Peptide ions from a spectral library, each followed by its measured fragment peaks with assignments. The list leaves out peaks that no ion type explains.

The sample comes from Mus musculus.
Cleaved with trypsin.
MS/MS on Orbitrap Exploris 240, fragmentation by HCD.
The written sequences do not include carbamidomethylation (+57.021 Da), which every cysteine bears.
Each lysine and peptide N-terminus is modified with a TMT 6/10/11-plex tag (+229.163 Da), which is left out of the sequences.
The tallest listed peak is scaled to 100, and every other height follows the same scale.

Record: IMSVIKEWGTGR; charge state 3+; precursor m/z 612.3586
112.09	10	imm(R-NH3)
158.09	18	y1-NH3
159.09	17	imm(W)
175.12	44	y1
215.11	9	y2-NH3
230.17	100	tag ion
232.14	6	y2
315.26	24	a1
343.25	34	b1
373.18	9	y4-NH3
390.21	9	y4
474.29	9	b2
531.80	10	y7(2+)
561.33	23	b3
565.87	20	b6(2+)
576.29	33	y5
588.34	8	y8(2+)
630.39	43	b7(2+)
637.87	9	y9(2+)
660.39	26	b4
681.39	17	y10(2+)
705.33	14	y6
723.43	10	b8(2+)
746.91	48	y11(2+)
751.94	17	b9(2+)
773.48	12	b5
1045.57	6	y7-NH3
1062.59	8	y7
1175.67	9	y8
1361.78	8	y10
1492.80	6	y11
Estimated confidence: 0.99

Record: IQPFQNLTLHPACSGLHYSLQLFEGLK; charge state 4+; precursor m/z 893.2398
110.07	100	imm(H)
120.08	7	imm(F)
136.08	10	imm(Y)
200.14	5	internal NL-CO
223.15	2	internal LH-CO
228.13	5	internal NL
230.17	14	tag ion
235.12	3	internal HP
242.15	3	internal LQ
243.11	2	internal QN
251.15	3	internal LH
273.13	2	internal HY-CO
301.13	4	internal HY
311.17	3	internal NLT-H2O
315.26	3	a1
329.13	2	internal PAC
329.18	2	internal NLT
343.25	7	b1
373.19	2	internal QPF
376.28	25	y1
471.31	25	b2
473.18	2	internal PACSG
489.36	7	y2
546.38	35	y3
586.26	4	internal PACSGL
657.41	5	y4-H2O
675.42	27	y4
687.44	2	a4
711.41	9	b10(2+)
715.38	10	b17(3+)
715.43	12	b4
769.73	3	b18(3+)
770.07	4	b18(3+)+i
795.45	2	b12(2+)
798.74	7	b19(3+)
822.49	41	y5
843.49	12	b5
879.12	3	b21(3+)
935.58	20	y6
938.49	3	b15-H2O(2+)
938.99	4	b15-NH3(2+)
947.49	12	b15(2+)
957.53	14	b6
1004.04	26	b16(2+)
1046.61	5	y7-NH3
1063.63	11	y7
1066.55	2	y17-NH3(2+)
1070.62	6	b7
1072.56	4	b17(2+)
1075.07	5	y17(2+)
1135.09	2	y18-NH3(2+)
1153.66	5	b8-H2O
1171.67	13	b8
1176.72	5	y8
1256.75	3	a9
1263.75	10	y9
1266.74	5	b9-H2O
1284.75	18	b9
1393.82	2	a10
1421.81	8	b10
1426.81	4	y10
1563.87	2	y11
Estimated confidence: 0.99